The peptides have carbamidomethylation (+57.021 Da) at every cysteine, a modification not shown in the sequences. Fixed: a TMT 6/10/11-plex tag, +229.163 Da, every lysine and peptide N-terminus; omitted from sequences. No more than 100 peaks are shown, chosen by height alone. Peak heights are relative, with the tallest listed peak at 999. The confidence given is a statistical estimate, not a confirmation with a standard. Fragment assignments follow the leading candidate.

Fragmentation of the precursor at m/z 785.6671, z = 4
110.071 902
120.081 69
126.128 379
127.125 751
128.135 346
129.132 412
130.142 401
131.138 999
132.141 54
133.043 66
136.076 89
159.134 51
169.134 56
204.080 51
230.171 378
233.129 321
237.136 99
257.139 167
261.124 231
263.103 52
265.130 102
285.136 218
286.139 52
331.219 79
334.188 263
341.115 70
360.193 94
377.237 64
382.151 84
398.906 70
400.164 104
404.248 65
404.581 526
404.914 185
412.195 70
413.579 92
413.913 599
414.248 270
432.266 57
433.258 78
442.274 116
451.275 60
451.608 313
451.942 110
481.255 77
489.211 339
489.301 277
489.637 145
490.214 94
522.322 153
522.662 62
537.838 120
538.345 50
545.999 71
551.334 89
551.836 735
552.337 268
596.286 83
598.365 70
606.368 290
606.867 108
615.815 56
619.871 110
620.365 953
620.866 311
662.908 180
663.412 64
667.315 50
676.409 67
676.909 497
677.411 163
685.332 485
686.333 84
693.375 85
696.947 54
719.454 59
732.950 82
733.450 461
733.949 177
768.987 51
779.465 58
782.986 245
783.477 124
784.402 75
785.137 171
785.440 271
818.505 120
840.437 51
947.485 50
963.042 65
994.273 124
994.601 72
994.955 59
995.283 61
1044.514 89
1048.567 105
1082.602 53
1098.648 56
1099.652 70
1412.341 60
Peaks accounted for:
m/z 489.211: y4+
m/z 685.332: y6+ +PV
m/z 1044.514: y9+ +PYV
m/z 331.219: b1+ +T
m/z 432.266: b2+ +T
m/z 551.836: b6++
m/z 620.365: b7++ +H
m/z 413.913: b7+++
m/z 676.909: b8++ +I
m/z 451.608: b8+++
m/z 733.450: b9++ +I
m/z 489.301: b9+++
m/z 782.986: b10++ +V
m/z 522.322: b10+++
m/z 818.505: b11++ +A
m/z 545.999: b11+++
m/z 963.042: b13++ +CE
m/z 1048.567: b15++ +GN
m/z 667.315: y6-H2O+
m/z 233.129: int(PY-CO)
m/z 237.136: int(VH)
m/z 257.139: int(HF-CO)
m/z 261.124: int(PY)
m/z 263.103: int(FD)
m/z 285.136: int(HF)
m/z 334.188: int(PVH)
m/z 360.193: int(PYV)
m/z 400.164: int(HFD)
m/z 433.258: int(VPVH)
m/z 481.255: int(PVHF)
m/z 596.286: int(PVHFD)
m/z 693.375: int(PYVPVH)
m/z 110.071: H immonium
m/z 120.081: F immonium
m/z 133.043: C(cam) immonium
m/z 136.076: Y immonium
m/z 230.171: tag ion
m/z 126.128: reporter
m/z 127.125: reporter
m/z 128.135: reporter
m/z 129.132: reporter
m/z 130.142: reporter
m/z 131.138: reporter
m/z 132.141: reporter 13C
m/z 286.139: int(HF) 13C
m/z 414.248: b7+++ 13C
m/z 451.942: b8+++ 13C
m/z 489.637: b9+++ 13C
m/z 490.214: y4+ 13C
m/z 552.337: b6++ 13C
m/z 620.866: b7++ 13C
m/z 677.411: b8++ 13C
m/z 686.333: y6+ 13C
m/z 733.949: b9++ 13C
Possible sequences:
* TTQANKHIIVACEGNPYVPVHFDA | confident, 99%
Chemical formula: C135[13C]8H221N35[15N]2O40S
Mass error: +2.1 ppm
Share of listed intensity explained: 76%
Bonds covered: 12 of 23
Organism: Bos taurus
Precursor neutral mass: 3138.639 Da
Cleavage: one end was not made by the enzyme
Order taken from the database: Q3-K6, C12-E13, G14-N15, P16-V18, P19-V20, H21-A24

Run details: Species of origin: Mus musculus. The study asks how a stem-loop in the 5' UTR of mouse Hoxa9 mRNA recruits ribosomes through rRNA expansion segment ES9S. RNA-protein complexes were pulled down with 4xS1m-aptamer fusion RNAs (Hoxa9 elements P3 and P4 in C3H/10T1/2 cell lysate; Hoxa9 IRES180 and an unrelated viral IRES in E11.5 embryo lysate) against an aptamer-only control, and quantified by TMT 6plex. Protease used: trypsin. Recorded with HCD fragmentation (instrument: LTQ Orbitrap Elite).